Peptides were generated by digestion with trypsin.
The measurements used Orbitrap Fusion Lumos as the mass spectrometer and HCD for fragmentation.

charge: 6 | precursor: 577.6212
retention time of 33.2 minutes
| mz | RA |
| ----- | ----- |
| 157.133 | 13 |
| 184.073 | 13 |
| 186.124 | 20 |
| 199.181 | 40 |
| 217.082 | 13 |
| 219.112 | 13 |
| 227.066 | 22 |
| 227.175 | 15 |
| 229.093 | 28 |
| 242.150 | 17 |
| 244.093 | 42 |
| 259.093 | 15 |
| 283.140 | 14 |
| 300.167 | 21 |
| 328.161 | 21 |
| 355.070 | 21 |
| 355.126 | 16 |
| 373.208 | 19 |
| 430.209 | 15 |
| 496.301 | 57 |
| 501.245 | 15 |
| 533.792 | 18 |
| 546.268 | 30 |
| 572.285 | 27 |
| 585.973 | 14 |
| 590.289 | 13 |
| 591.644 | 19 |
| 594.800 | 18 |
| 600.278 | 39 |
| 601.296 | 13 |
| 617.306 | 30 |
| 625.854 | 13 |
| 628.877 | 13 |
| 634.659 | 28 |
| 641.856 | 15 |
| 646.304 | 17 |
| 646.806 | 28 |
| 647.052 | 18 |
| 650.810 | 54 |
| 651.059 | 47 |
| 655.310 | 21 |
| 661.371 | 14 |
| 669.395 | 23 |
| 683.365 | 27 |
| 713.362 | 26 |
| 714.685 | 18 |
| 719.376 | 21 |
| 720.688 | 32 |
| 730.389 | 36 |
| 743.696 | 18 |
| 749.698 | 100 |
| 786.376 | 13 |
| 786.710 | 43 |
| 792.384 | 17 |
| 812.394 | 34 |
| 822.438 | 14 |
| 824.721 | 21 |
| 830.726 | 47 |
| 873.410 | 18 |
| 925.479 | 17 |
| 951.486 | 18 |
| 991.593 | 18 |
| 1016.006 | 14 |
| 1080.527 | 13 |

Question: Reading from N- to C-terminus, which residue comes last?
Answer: K = lysine.

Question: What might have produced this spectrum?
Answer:
1. GGNVFAALIQDQSEEEEEEEKHPPKPAKPEK - 0.99

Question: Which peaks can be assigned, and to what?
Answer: internal LI-CO 199.181 | internal SE 217.082 | internal FA 219.112 | internal LI 227.175 | b3 229.093 | y4-H2O(2+) 242.150 | internal QD 244.093 | internal EE 259.093 | a4 300.167 | b4 328.161 | y3 373.208 | y9(2+) 496.301 | b6 546.268 | y15(3+) 591.644 | b7-NH3 600.278 | b7 617.306 | y11(2+) 628.877 | y16(3+) 634.659 | y6 669.395 | b8-NH3 713.362 | y18(3+) 720.688 | b8 730.389 | y19(3+) 749.698 | y20(3+) 792.384 | y14(2+) 822.438 | y21(3+) 830.726 | y22(3+) 873.410 | y16(2+) 951.486 | y9 991.593 | y17(2+) 1016.006 | y18(2+) 1080.527